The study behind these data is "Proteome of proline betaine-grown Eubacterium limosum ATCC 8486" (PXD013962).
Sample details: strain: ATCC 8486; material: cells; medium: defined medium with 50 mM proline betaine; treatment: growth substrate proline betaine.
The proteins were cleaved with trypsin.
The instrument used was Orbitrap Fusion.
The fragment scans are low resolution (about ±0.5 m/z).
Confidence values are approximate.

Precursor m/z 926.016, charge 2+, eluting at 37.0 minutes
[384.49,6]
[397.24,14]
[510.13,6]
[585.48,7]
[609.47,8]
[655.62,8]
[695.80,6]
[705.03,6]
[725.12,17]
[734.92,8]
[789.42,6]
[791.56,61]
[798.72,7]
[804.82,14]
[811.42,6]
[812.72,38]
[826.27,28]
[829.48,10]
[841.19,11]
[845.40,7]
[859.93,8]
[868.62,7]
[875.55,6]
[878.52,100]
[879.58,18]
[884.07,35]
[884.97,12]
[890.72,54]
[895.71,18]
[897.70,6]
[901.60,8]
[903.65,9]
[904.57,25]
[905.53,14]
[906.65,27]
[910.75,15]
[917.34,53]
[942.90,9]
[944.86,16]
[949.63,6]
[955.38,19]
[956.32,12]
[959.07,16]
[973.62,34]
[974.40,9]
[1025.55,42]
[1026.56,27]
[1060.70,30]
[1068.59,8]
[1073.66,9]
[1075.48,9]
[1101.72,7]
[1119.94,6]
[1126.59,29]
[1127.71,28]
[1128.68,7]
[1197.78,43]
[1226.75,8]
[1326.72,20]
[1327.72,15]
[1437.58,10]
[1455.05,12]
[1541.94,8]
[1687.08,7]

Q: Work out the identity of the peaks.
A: 397.24 = y3 +SYK; 510.13 = y4 +L; 791.56 = y7 +PLA; 878.52 = y8 +S; 1025.55 = y9 +F; 1126.59 = y10 +T; 1197.78 = y11 +A; 1326.72 = y12 +E; 812.72 = y15++ +QGL; 826.27 = b8; 973.62 = b9 +F; 1060.70 = b10 +S; 1455.05 = b14; 1541.94 = b15 +S; 1687.08 = b16-H2O; 917.34 = parent-H2O++; 879.58 = y8 M+1; 1026.56 = y9 M+1; 1327.72 = y12 M+1

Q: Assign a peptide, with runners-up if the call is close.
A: LLQGLEATFSPLALSYK
P(correct): 0.99
Close rivals: none in contention

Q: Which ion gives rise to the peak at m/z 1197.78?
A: m/z 1197.78 represents y11, namely the last 11 residues (ATFSPLALSYK), charge 1+.

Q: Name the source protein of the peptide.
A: Ferredoxin (B2M23_16880, A0AAC9QXP8), residues 38 to 54 (not unique: other genes encoding it, 1).

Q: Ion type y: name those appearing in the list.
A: y3, y4, y7, y8, y9, y10, y11, y12 and y15.